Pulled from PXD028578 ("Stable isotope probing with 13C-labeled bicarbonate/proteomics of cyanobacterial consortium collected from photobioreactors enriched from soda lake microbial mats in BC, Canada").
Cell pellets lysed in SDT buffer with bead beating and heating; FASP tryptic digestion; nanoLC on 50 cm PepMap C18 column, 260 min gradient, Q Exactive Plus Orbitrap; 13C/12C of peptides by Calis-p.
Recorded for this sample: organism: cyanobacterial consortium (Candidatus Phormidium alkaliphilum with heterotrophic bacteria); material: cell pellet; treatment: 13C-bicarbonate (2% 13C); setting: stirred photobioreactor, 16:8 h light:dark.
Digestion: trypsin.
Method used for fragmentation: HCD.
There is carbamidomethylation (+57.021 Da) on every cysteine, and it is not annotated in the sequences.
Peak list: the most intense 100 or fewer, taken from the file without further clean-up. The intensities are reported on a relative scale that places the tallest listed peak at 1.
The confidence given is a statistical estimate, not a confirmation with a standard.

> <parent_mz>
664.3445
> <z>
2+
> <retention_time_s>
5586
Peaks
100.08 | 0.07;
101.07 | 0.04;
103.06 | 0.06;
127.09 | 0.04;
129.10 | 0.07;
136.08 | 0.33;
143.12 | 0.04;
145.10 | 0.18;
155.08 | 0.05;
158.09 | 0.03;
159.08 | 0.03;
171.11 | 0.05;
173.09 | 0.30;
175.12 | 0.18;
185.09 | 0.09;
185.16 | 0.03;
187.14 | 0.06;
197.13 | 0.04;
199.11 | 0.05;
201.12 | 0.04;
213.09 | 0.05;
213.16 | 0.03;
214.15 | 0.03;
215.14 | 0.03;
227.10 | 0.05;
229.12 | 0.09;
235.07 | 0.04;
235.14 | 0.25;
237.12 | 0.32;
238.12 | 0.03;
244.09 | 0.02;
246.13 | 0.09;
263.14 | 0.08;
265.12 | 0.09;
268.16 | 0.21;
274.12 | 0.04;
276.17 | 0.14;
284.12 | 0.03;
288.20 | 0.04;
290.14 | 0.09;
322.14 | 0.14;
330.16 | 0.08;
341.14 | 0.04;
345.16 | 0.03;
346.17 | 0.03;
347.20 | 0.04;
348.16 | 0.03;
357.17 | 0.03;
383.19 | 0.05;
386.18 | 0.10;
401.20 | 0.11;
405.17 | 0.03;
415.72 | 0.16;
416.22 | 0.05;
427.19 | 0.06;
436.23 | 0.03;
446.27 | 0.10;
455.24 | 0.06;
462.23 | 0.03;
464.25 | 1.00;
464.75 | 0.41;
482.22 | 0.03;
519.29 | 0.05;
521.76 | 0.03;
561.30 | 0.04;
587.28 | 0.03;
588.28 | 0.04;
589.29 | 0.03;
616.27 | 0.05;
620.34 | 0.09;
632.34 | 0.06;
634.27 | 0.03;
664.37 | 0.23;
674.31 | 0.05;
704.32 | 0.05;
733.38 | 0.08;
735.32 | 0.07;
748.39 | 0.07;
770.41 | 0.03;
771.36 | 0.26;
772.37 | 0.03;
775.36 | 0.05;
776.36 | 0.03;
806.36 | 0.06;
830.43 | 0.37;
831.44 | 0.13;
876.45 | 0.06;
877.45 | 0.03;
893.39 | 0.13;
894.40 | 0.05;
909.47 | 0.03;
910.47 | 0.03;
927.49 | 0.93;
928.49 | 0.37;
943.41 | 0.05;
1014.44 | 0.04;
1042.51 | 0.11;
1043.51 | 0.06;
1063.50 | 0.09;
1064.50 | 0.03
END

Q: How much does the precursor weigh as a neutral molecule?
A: The neutral mass is 1326.674 Da, from (m/z − 1.00728) × 2.

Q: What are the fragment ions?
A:
ion	m/z
y1+	175.12
y3+	347.20
y4+	446.27
y5+	561.30
y6+	632.34
y7+	733.38
y8+	830.43
y8++	415.72
y9+	927.49
y9++	464.25
y10+	1042.51
y10++	521.76
b2+	173.09
b4+	401.20
y1-NH3+	158.09
y9-H2O+	909.47
y9-NH3+	910.47
y9-H2O++	455.24
b2-H2O+	155.08
b3-H2O+	268.16
b4-H2O+	383.19
a2+	145.10
internal-PT-CO	171.11
internal-DP-CO	185.09
internal-TI-CO	187.14
internal-TI-H2O	197.13
internal-PT	199.11
internal-VT	201.12
internal-DP	213.09
internal-TI	215.14
internal-ID	229.12
internal-TID	330.16
internal-PPTAD	482.22
y8++ 13C	416.22
y9++ 13C	464.75
y8+ 13C	831.44
y9+ 13C	928.49
y10+ 13C	1043.51

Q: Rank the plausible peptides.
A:
1) ATIDPPTADVTAR | 99%
Apparently also in the isolation window: TYGLSATGDADTR/2 at m/z 664.31, with b2+ 265.12, y2+ 276.17, b3+ 322.14, y4+ 462.23, y6+ 634.27, y7+ 735.32, y8+ 806.36, y9+ 893.39, y11+ 1063.50